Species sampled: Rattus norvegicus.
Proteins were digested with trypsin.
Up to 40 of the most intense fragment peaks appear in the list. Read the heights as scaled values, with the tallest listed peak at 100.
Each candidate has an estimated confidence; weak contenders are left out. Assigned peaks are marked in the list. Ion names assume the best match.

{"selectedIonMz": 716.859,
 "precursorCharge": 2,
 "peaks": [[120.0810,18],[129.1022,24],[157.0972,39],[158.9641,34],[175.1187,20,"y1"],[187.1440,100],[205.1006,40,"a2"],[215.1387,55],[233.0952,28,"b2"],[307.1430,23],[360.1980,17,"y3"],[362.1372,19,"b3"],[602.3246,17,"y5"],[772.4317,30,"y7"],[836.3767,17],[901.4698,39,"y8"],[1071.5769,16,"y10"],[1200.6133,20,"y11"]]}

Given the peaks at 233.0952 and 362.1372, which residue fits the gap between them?
The distance between the peaks is 129.0420, which fits the residue mass of glutamate (E), 129.0426.

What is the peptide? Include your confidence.
TMEAVQ(deam)GLLEQGR
Confidence in the match: almost certain, 99%

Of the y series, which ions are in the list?
y1, y3, y5, y7, y8, y10 and y11.

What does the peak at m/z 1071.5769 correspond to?
Peak at m/z 1071.5769, assigned y10: the last 10 residues (AVQGLLEQGR), charge 1+.

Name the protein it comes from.
Fatty acid synthase (Fasn, P12785), residues 430 to 442.

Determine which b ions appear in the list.
b2 and b3.